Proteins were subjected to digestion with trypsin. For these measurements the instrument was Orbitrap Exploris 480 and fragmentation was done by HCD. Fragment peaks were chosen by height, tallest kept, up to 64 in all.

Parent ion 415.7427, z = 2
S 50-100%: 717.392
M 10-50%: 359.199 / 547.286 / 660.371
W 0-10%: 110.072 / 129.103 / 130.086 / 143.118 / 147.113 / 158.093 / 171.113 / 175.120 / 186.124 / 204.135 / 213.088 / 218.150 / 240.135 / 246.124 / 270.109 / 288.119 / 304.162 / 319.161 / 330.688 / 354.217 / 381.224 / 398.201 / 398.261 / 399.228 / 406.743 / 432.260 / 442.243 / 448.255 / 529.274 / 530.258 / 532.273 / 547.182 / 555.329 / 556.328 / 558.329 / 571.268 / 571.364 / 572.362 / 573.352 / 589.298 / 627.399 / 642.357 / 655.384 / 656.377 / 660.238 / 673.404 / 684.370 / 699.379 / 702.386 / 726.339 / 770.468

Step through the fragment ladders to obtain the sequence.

The precursor sits at m/z 415.7427 with charge 2+, so the neutral mass is 829.471 Da.

y-ion ladder, read starting at the C-terminus, from H2O plus a proton (19.018):
y1 147.113: +128.095 = K
y3 432.260: +285.147 = a gap (could be E + R, or V + W, in either order)
y4 547.286: +115.026 = D
y5 660.371: +113.085 = L/I
y6 717.392: +57.021 = G
Gap from the last y ion to MH+: 113.09 = L/I

Start at 1.007 (a proton) and follow the b series from the N-terminus:
b2 171.113: +170.106 = a gap (could be A + V, or G + L/I, in either order)
b4 399.228: +228.115 = a gap (could be D + L/I, or E + V, in either order)
b5 555.329: +156.101 = R
b6 684.370: +129.041 = E
How far from the last b ion to MH+ minus water? 128.10 = K

The matching peptide is LGLDREK; 829.466 Da is its calculated mass. Caveat: nothing in these steps tells L from I.

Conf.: high, 98%
Peak labels:
717.39  y6
660.37  y5
359.20  y6++
547.29  y4
171.11  b2
129.10  y1-H2O
330.69  y5++
432.26  y3
699.38  y6-H2O
143.12  a2
147.11  y1
684.37  b6
399.23  b4
130.09  y1-NH3
656.38  a6
642.36  y5-H2O
442.24  int. GLDR
529.27  y4-H2O
530.26  y4-NH3
555.33  b5